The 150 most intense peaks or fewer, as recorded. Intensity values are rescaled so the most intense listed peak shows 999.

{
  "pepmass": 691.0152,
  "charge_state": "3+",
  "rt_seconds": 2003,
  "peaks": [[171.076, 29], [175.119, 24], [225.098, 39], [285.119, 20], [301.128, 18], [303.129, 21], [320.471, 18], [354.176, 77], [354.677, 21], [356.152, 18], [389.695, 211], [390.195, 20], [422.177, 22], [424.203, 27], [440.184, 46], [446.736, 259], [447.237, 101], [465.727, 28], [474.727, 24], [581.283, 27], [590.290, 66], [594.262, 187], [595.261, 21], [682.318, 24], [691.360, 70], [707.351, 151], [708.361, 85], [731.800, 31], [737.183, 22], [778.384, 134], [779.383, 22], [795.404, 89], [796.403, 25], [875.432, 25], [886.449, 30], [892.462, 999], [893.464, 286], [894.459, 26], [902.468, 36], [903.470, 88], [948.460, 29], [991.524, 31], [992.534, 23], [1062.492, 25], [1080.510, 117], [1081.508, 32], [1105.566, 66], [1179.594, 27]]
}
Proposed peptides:
1. HSAGSPGIASTNVPSYQK[GG]R	confident
Modifications: a diglycine remnant of ubiquitin on K18
Chemical formula: C87H139N29O30
Matched intensity: 86%
Bonds covered: 10 of 18
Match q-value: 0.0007
Peak labels: 175.119 (y1), 795.404 (y5), 892.462 (y6), 446.736 (y6^2+), 991.524 (y7), 1105.566 (y8), 225.098 (b2), 440.184 (b5), 594.262 (b7), 707.351 (b8), 354.176 (b8^2+), 778.384 (b9), 389.695 (b9^2+), 1080.510 (b12), 1179.594 (b13), 590.290 (b13^2+), 875.432 (y6-NH3), 422.177 (b5-H2O), 424.203 (b10-H2O^2+), 948.460 (b11-H2O), 474.727 (b11-H2O^2+), 1062.492 (b12-H2O), 581.283 (b13-H2O^2+), 285.119 (int STN-H2O), 303.129 (int STN), 354.677 (b8^2+ isotope), 390.195 (b9^2+ isotope), 447.237 (y6^2+ isotope), 595.261 (b7 isotope), 779.383 (b9 isotope), 796.403 (y5 isotope), 893.464 (y6 isotope), 992.534 (y7 isotope), 1081.508 (b12 isotope)

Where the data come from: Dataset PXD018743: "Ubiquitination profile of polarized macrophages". Sample: Mus musculus. Recorded for this sample: material: macrophages; treatment: vehicle (PBS); extract: K-ε-GG ubiquitin remnant peptide enrichment. The protease here was trypsin. Spectra were acquired by HCD fragmentation; the instrument was Q Exactive.